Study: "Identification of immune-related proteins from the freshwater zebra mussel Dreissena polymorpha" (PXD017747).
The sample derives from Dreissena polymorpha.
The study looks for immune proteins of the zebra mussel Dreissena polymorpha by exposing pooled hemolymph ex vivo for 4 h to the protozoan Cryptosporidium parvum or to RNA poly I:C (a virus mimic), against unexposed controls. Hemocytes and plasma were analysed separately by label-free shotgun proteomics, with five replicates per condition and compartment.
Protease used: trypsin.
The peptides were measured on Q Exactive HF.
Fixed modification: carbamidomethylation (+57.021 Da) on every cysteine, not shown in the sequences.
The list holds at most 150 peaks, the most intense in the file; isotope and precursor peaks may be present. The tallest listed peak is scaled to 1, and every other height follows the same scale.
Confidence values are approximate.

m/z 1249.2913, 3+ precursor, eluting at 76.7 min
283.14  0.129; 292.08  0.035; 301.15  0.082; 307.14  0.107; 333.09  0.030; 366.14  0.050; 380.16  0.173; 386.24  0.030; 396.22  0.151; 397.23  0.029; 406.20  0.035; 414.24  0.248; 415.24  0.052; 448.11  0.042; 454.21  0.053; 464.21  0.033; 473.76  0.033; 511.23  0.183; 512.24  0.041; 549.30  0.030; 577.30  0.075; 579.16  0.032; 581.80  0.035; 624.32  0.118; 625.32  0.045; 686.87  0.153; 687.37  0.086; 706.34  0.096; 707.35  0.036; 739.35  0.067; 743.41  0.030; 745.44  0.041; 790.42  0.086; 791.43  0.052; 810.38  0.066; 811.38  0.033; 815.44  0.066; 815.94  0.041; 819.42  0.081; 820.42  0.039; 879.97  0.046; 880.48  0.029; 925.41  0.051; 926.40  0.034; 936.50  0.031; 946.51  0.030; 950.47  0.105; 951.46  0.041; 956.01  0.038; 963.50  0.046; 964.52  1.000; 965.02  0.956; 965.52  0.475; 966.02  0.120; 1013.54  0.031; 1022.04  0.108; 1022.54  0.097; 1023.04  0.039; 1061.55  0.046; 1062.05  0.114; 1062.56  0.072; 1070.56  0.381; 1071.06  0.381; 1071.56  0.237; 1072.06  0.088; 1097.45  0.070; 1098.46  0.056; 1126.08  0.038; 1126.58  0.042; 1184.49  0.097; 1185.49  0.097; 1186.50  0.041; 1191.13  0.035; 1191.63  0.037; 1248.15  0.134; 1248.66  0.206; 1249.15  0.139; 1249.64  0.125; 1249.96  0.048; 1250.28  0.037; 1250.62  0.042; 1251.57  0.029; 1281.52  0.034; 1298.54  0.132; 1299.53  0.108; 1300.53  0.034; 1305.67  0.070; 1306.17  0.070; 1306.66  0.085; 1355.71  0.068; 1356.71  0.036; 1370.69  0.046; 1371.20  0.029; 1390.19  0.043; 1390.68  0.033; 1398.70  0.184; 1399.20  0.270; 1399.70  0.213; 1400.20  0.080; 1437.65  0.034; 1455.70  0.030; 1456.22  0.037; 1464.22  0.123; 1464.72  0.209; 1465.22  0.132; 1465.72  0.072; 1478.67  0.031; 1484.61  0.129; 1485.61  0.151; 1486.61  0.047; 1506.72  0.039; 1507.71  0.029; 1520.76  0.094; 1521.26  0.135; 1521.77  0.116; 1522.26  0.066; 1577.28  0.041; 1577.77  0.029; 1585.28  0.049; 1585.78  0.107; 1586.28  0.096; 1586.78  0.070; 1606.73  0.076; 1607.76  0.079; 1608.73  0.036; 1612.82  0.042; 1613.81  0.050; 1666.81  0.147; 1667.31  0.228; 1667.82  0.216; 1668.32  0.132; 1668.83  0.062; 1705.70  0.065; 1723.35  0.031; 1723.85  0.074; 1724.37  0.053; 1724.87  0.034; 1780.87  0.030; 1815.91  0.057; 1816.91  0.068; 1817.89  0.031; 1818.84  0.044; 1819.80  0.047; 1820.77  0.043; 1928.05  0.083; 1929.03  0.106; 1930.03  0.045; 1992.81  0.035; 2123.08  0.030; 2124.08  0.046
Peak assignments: 790.42 y7 | 946.51 y8 +R | 473.76 y8++ | 581.80 y10++ +SE | 686.87 y12++ +PL | 743.41 y13++ +L | 815.44 y15++ +GS | 1928.05 y18 +GIQ | 964.52 y18++ | 1022.04 y19++ +N(deam) | 1070.56 y20++ +P | 1191.13 y22++ +LQ | 1305.67 y24++ +DN | 1398.70 y26++ +GE | 1464.22 y27++ +M | 1520.76 y28++ +L | 1585.28 y29++ +E | 1666.81 y30++ +Y | 1723.35 y31++ +I | 301.15 b3 +GDK | 414.24 b4 +I | 577.30 b5 +Y | 706.34 b6 +E | 819.42 b7 +L | 950.47 b8 +M | 1251.57 b11 +GED | 1478.67 b13 +NL | 1606.73 b14 +Q | 1818.84 b16 +PN(deam) | 1355.71 y12-NH3 | 956.01 y18-NH3++ | 2123.08 y20-NH3 | 1061.55 y20-H2O++ | 1062.05 y20-NH3++ | 1126.08 y21-NH3++ | 1390.19 y26-NH3++ | 1455.70 y27-NH3++ | 283.14 b3-H2O | 396.22 b4-H2O | 386.24 a4 | 549.30 a5 | 791.43 a7 | 406.20 internal IYE | 397.23 b4-H2O 13C | 415.24 b4 13C | 687.37 y12++ 13C | 707.35 b6 13C | 815.94 y15++ 13C | 820.42 b7 13C | 951.46 b8 13C | 965.02 y18++ 13C | 965.52 y18++ 13C2 | 966.02 y18++ 13C3 | 1022.54 y19++ 13C | 1023.04 y19++ 13C2 | 1062.56 y20-NH3++ 13C | 1071.06 y20++ 13C | 1071.56 y20++ 13C2 | 1072.06 y20++ 13C3 | 1126.58 y21-NH3++ 13C | 1191.63 y22++ 13C | 1306.17 y24++ 13C | 1356.71 y12-NH3 13C | 1399.20 y26++ 13C | 1399.70 y26++ 13C2 | 1400.20 y26++ 13C3 | 1464.72 y27++ 13C | 1465.22 y27++ 13C2 | 1465.72 y27++ 13C3 | 1521.26 y28++ 13C | 1521.77 y28++ 13C2 | 1522.26 y28++ 13C3 | 1585.78 y29++ 13C | 1586.28 y29++ 13C2 | 1586.78 y29++ 13C3 | 1667.31 y30++ 13C | 1667.82 y30++ 13C2 | 1668.32 y30++ 13C3 | 1723.85 y31++ 13C | 2124.08 y20-NH3 13C
Shortlist: {"GDKIYELMGEDNLQPN(deam)GIQGSLPLSERPALGNYR": 0.95}
PTMs: deamidation on N16
Calculated monoisotopic mass: 3744.8417 Da
Mass error: +2.8 ppm
Bond coverage: 19 of 33
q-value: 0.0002
From protein: Uncharacterized protein (DPMN_108715, A0A9D4K9F4)
Measured neutral mass: 3744.852 Da
Order not shown by the fragments: G1-K3, G9-E10, G17-Q19, G20-S21, P23-L24, S25-E26, P28-R34